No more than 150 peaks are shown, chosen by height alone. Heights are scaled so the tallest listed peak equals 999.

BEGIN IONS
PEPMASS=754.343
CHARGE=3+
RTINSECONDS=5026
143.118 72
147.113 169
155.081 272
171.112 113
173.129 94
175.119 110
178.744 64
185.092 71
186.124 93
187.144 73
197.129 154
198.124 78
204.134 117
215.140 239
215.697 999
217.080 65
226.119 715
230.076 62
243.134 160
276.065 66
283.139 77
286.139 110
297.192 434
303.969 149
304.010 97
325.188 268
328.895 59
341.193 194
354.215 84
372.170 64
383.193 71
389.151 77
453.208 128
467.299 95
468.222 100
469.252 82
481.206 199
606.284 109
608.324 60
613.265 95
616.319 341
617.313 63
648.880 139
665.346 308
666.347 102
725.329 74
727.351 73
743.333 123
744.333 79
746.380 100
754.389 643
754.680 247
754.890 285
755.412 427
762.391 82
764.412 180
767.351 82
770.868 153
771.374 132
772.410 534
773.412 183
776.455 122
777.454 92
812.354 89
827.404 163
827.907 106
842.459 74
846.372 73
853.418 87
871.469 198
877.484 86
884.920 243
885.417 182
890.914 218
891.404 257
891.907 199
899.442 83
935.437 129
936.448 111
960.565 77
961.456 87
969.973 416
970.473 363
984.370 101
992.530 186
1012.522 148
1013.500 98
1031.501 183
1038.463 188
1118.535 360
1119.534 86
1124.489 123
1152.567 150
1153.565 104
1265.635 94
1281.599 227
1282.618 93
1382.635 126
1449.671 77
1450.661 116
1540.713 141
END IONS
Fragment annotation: b8-H2O = 891.404; y15 2+ = 890.914; b4 = 481.206; b9 = 1038.463; y1 = 147.113; a4 = 453.208; y6 = 743.333; y9 = 1124.489; y5 = 606.284; b7 = 812.354; y6 M+1 = 744.333; y12 = 1449.671; y12 2+ = 725.329; y6 2+ = 372.170
Proposed peptides:
1. DDLHPSFPEVSFFHSEENK (very likely, 90%)
Modified residues: none
Molecular formula: C102H141N25O34
Calculated mass: 2260.0073 Da
Explained intensity: 11%
Backbone bonds with an ion: 7 of 18
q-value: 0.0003
Protein: Tyrosine-protein kinase receptor (INSR, F1MV64)
Organism: Bos taurus
Precursor neutral mass: 2260.007 Da
Likely co-fragmented peptide: GPAVGIDLGTTYSC[+57.0215]VGVFQHGK [z=3] - b2 = 155.081; y2 = 204.134; b3 = 226.119; b4 = 325.188; y3 = 341.193; y4 = 469.252; y5 = 616.319; y7 = 772.410; y11 = 1281.599

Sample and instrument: In terms of species, the sample is from Bos taurus. Sample details: material: testes parenchyma. Enzyme: trypsin. Instrument: Q Exactive (fragmentation by HCD).